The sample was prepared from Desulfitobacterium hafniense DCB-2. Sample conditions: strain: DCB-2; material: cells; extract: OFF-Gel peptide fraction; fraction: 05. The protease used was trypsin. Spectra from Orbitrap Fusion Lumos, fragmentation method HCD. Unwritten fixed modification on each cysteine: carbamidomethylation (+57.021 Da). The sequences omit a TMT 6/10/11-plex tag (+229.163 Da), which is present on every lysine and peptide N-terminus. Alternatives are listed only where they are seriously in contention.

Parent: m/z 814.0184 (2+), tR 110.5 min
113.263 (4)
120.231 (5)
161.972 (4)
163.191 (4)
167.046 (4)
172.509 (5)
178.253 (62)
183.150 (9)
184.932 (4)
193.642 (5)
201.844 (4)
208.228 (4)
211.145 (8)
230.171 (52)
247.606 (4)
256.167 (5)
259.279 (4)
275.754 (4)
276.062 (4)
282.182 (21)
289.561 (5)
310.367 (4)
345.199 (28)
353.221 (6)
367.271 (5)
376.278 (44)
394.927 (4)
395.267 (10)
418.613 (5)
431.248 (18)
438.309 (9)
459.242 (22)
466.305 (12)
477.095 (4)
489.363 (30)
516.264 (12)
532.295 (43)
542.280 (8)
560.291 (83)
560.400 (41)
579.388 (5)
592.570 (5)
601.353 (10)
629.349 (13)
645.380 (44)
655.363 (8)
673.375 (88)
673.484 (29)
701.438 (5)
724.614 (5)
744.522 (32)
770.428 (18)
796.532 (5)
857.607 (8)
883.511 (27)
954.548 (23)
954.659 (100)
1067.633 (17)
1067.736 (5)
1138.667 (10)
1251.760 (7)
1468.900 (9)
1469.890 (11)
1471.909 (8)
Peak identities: internal-LP-28 = 183.150; internal-LP = 211.145; tag ion = 230.171; internal-ALA = 256.167; internal-PIA = 282.182; b1 = 345.199; y1 = 376.278; internal-LPIA = 395.267; a2 = 431.248; b2 = 459.242; internal-PIALA = 466.305; y2 = 489.363; a3 = 532.295; b3-18 = 542.280; b3 = 560.291; y3 = 560.400; internal-PIALAL = 579.388; a4 = 645.380; b4-18 = 655.363; b4 = 673.375; y4 = 673.484; y5 = 744.522; b5 = 770.428; y6 = 857.607; b6 = 883.511; b7 = 954.548; y7 = 954.659; b8 = 1067.633; y8 = 1067.736; b9 = 1138.667; b10 = 1251.760
Match: DNTLPIALALK
Assignment confidence: 0.99
PTMs: only the fixed ones | Formula: C69[13C]8H133N15[15N]2O20 | Theoretical neutral mass: 1626.0122 Da | Intensity explained: 78% | Backbone bonds with an ion: 10 of 10 | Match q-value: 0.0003 | Source protein: N-acetylmuramoyl-L-alanine amidase (Dhaf_2674, B8FW88) | Species: Desulfitobacterium hafniense